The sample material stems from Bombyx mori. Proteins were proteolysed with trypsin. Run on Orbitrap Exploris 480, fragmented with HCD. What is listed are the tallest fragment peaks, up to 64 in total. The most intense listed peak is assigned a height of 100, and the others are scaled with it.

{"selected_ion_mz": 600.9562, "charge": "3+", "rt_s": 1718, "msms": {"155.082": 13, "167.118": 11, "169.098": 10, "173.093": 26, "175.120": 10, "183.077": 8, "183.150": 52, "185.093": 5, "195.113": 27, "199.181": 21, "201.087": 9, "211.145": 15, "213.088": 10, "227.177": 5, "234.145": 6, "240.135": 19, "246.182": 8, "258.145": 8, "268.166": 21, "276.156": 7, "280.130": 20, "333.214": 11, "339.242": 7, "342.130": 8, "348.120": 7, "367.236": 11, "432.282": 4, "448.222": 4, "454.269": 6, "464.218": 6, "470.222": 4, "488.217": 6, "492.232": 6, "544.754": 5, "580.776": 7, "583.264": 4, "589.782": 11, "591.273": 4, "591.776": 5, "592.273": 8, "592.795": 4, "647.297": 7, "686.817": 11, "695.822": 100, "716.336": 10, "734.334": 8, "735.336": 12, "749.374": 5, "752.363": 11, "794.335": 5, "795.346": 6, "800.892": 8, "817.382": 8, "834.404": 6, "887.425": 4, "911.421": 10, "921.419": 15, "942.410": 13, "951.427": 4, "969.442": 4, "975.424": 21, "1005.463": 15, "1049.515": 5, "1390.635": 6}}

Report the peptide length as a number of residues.
Residue count: 16.

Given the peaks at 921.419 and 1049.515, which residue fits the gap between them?
Measured gap 128.096 versus residue mass 128.095: a match to lysine (K).

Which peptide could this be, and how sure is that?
{"EAPLPDEKGDEKSEEK": "99%"}

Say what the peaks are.
y2 +EK 276.156
y4 +SE 492.232
y6 +EK 749.374
y8 +GD 921.419
y9 +K 1049.515
y10²⁺ +E 589.782
y11²⁺ +D 647.297
y12 +P 1390.635
y12²⁺ 695.822
y13²⁺ +L 752.363
y14²⁺ +P 800.892
b2 +EA 201.087
b11²⁺ 591.273
y2-H2O 258.145
y10-H2O²⁺ 580.776
y12-H2O²⁺ 686.817
b2-H2O 183.077
b3-H2O 280.130
b7-H2O 734.334
a2 173.093
PDE internal 342.130
b11²⁺+i 591.776

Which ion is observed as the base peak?
m/z 695.822 represents y12²⁺, namely the last 12 residues (PDEKGDEKSEEK), charge 2+.